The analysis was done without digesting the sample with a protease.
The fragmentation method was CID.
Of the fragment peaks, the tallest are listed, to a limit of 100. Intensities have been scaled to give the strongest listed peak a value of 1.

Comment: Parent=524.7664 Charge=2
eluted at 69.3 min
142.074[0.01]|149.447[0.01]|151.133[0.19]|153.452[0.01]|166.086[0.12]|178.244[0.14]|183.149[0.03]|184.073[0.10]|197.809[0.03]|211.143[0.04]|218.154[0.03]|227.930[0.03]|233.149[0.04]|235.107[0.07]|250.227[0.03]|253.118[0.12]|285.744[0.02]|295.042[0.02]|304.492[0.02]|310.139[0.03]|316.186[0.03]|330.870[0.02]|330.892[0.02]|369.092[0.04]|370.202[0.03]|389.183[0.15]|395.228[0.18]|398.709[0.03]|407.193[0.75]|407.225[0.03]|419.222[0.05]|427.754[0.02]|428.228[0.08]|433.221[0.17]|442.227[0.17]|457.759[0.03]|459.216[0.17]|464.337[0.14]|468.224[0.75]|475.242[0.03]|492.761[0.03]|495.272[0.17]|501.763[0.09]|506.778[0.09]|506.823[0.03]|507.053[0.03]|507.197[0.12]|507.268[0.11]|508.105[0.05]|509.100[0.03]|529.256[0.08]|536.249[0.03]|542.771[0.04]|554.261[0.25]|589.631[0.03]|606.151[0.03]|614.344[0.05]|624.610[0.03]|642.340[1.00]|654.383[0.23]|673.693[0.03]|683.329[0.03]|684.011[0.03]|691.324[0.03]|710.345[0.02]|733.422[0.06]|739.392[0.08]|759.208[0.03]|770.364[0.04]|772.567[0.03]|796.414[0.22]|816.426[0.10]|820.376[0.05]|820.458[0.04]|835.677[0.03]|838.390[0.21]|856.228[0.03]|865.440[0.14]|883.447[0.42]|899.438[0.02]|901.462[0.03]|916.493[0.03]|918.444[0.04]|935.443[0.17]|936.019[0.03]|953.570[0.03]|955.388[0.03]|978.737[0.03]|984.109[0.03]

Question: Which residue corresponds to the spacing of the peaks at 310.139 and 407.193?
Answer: The distance between the peaks is 97.054, which fits the residue mass of proline (P), 97.053.

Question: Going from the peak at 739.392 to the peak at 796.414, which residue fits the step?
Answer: The interval measures 57.022 and matches glycine (G), residue mass 57.021.

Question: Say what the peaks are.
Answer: 166.086 = y1, 183.149 = a2, 211.143 = b2, 235.107 = y2-H2O, 253.118 = y2, 310.139 = y3, 370.202 = b6 2+, 389.183 = y4-H2O, 398.709 = b7 2+, 407.193 = y4, 433.221 = b8-H2O 2+, 442.227 = b8 2+, 459.216 = y8-H2O 2+, 468.224 = y8 2+, 495.272 = b4, 529.256 = PFHF internal, 536.249 = y5-H2O, 554.261 = y5, 614.344 = a5, 642.340 = b5, 683.329 = PFHFPG internal, 691.324 = y6, 739.392 = b6, 796.414 = b7, 820.376 = y7-H2O, 838.390 = y7, 865.440 = b8-H2O, 883.447 = b8, 935.443 = y8

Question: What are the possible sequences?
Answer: LPFHFPGSF, probability 0.99

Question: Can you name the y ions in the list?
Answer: y1, y2, y3, y4, y5, y6, y7 and y8.